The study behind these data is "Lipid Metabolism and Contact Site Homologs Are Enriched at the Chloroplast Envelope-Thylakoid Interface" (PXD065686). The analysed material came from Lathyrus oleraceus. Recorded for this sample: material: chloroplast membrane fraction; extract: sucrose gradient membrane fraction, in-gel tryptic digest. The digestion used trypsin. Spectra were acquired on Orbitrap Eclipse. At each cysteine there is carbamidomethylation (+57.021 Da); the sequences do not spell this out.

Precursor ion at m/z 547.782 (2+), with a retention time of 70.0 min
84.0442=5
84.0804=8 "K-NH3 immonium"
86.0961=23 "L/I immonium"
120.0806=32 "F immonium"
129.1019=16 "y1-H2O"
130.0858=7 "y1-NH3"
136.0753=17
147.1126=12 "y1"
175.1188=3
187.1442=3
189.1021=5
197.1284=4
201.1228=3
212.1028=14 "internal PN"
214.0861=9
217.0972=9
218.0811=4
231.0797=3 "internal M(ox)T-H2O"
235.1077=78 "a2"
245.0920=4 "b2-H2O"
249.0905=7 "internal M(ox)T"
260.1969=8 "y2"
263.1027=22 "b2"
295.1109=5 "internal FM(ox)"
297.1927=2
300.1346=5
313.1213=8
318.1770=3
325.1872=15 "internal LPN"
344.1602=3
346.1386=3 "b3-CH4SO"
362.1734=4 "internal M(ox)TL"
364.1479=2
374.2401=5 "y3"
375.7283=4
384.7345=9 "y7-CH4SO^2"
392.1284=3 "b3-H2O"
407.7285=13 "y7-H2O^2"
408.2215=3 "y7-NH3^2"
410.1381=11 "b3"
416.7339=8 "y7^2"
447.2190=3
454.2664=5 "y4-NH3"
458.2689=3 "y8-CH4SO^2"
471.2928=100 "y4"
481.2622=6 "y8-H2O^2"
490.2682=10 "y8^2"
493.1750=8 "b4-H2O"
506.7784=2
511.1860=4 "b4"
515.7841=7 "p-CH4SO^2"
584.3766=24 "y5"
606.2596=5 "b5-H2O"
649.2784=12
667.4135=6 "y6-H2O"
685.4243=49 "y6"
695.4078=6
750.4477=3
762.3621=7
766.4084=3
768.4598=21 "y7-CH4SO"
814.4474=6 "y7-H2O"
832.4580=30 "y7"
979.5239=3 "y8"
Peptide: N(deam)FM(ox)TLPNIK
Est. probability: 99%
Other possibilities: none found
PTMs: deamidation on N1 and oxidation on M3
Theoretical neutral mass: 1093.5478 Da
Share of listed intensity explained: 83%
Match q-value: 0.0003